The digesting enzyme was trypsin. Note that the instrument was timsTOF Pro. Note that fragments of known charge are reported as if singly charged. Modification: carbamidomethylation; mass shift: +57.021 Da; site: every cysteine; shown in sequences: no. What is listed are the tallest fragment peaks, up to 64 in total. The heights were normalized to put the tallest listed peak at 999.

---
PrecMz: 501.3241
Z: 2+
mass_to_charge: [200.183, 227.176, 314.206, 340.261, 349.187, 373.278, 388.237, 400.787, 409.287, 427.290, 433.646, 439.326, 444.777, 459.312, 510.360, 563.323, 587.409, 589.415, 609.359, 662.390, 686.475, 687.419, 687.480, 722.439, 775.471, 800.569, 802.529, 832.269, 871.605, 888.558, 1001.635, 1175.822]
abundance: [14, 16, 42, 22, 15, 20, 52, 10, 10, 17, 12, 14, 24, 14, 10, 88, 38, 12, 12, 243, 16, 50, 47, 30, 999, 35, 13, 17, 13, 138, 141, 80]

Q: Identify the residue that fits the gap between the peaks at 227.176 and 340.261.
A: Between the peaks lies a gap of 113.085, matching leucine or isoleucine (L/I), for which the residue mass is 113.084.

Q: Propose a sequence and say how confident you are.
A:
1) LILVK[hydroxyisobutyryl]MAK (confidence 0.85)
2) something else (confidence 0.15)

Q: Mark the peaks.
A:
349.187 → y3
563.323 → y4
662.390 → y5
775.471 → y6
388.237 → y6(2+)
888.558 → y7
444.777 → y7(2+)
227.176 → b2
340.261 → b3
439.326 → b4
1001.635 → precursor
314.206 → int VK[hydroxyisobutyryl]
427.290 → int LVK[hydroxyisobutyryl]

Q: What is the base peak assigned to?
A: The signal at m/z 775.471 is annotated y6: the last 6 residues (LVKMAK), charge 1+.